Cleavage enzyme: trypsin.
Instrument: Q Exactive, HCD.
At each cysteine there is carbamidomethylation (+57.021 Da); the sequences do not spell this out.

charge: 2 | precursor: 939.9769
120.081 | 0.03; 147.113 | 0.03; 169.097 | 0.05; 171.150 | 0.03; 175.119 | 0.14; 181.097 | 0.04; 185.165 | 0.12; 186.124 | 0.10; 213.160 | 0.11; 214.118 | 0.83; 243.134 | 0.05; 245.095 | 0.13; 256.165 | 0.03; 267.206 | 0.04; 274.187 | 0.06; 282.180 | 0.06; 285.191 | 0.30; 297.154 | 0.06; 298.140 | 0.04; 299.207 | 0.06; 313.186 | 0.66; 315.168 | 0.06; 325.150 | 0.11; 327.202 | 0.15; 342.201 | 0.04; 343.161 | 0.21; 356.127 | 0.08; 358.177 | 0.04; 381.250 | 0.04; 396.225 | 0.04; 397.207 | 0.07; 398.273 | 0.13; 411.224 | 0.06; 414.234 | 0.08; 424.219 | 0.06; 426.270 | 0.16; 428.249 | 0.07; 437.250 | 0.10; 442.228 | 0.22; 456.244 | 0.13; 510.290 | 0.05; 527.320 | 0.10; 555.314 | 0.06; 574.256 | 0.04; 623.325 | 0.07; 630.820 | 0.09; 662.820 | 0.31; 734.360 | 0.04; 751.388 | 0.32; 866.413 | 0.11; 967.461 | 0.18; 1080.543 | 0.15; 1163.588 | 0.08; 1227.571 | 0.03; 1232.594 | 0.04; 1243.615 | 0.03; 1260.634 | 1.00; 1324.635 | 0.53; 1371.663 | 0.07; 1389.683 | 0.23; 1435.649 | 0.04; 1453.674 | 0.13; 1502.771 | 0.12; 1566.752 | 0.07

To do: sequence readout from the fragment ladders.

The precursor sits at m/z 939.9769 with charge 2+, so the neutral mass is 1877.939 Da.

y series read C-terminus first; origin at water plus a proton (19.018):
y1 175.119: +156.101 = R
y2 274.187: +99.068 = V
y3 437.250: +163.063 = Y
y4 623.325: +186.075 = W
y5 751.388: +128.063 = Q
y6 866.413: +115.025 = D
y7 967.461: +101.048 = T
y8 1080.543: +113.082 = L/I
y9 1227.571: +147.028 = M(+15.99)
y10 1324.635: +97.064 = P
y11 1453.674: +129.039 = E
y12 1566.752: +113.078 = L/I
Difference between MH+ and the last y ion: 312.19 = tentatively R + R

b series read N-terminus first; origin at a proton (1.007):
b? 214.118: +213.111 = a gap (could be G + R, or N + V, in either order)
b? 313.186: +99.068 = V
b? 426.270: +113.084 = L/I
b? 555.314: +129.044 = E

These steps get as far as <213.111>VLEPM(ox)LTDQWYVR, leaving the gaps open. L is written for L/I.

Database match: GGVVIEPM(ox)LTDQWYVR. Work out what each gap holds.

213.111 = GGV (calculated 213.111)
The whole peptide comes to 1877.935 Da, against 1877.939 measured.

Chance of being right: 0.99
Fragment ions:
* 175.12 = y1
* 185.17 = int(VI-CO)
* 186.12 = a3
* 213.16 = int(VI)
* 214.12 = b3
* 243.13 = int(IE)
* 245.10 = int(PM(ox))
* 256.17 = int(GVV)
* 274.19 = y2
* 285.19 = a4
* 313.19 = b4
* 342.20 = int(VIE)
* 358.18 = int(PM(ox)L)
* 398.27 = a5
* 426.27 = b5
* 437.25 = y3
* 527.32 = a6
* 555.31 = b6
* 574.26 = int(PM(ox)LTD)
* 623.33 = y4
* 630.82 = y10-CH4SO²⁺
* 662.82 = y10²⁺
* 734.36 = y5-NH3
* 751.39 = y5
* 866.41 = y6
* 967.46 = y7
* 1080.54 = y8
* 1163.59 = y9-CH4SO
* 1227.57 = y9
* 1260.63 = y10-CH4SO
* 1324.64 = y10
* 1389.68 = y11-CH4SO
* 1453.67 = y11
* 1502.77 = y12-CH4SO
* 1566.75 = y12